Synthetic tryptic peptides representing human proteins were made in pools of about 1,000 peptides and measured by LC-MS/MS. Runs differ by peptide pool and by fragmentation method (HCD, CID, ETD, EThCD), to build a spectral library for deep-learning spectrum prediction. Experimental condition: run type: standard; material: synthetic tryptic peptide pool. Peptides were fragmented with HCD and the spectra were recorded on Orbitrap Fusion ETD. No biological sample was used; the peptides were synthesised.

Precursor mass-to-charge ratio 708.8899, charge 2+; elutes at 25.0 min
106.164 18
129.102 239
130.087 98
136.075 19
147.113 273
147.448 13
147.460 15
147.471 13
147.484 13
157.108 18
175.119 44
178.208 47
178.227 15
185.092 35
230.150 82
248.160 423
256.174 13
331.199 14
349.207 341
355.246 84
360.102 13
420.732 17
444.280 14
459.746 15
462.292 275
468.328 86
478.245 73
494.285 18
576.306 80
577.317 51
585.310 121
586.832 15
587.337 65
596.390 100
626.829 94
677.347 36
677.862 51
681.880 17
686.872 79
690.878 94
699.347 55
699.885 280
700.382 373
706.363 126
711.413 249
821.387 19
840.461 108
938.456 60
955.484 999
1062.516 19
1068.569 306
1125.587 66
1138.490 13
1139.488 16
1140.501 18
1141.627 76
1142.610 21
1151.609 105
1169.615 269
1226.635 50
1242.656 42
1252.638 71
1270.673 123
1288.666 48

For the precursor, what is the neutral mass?
In daltons, 1415.765, from (m/z − 1.00728) × 2.

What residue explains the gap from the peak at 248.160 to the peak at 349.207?
Delta = 101.047; match: threonine (T) (residue mass 101.048).

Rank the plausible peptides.
RVVLQDEDITTK
Estimated probability: 0.99

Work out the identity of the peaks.
129.102 y1-H2O | 130.087 y1-NH3 | 147.113 y1 | 230.150 y2-H2O | 248.160 y2 | 256.174 b2 | 331.199 y3-H2O | 349.207 y3 | 355.246 b3 | 360.102 internal DED | 420.732 b7(2+) | 444.280 y4-H2O | 462.292 y4 | 468.328 b4 | 478.245 b8(2+) | 576.306 b10-H2O(2+) | 577.317 y5 | 585.310 b10(2+) | 596.390 b5 | 626.829 b11-H2O(2+) | 699.885 precursor-H2O(2+) | 700.382 precursor-NH3(2+) | 706.363 y6 | 711.413 b6 | 821.387 y7 | 840.461 b7 | 938.456 b8-NH3 | 955.484 b8 | 1062.516 y9 | 1068.569 b9 | 1141.627 a10 | 1151.609 b10-H2O | 1169.615 b10 | 1242.656 y11-H2O | 1252.638 b11-H2O | 1270.673 b11

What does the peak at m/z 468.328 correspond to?
The ion at m/z 468.328 is b4, corresponding to the first 4 residues (RVVL), charge 1+.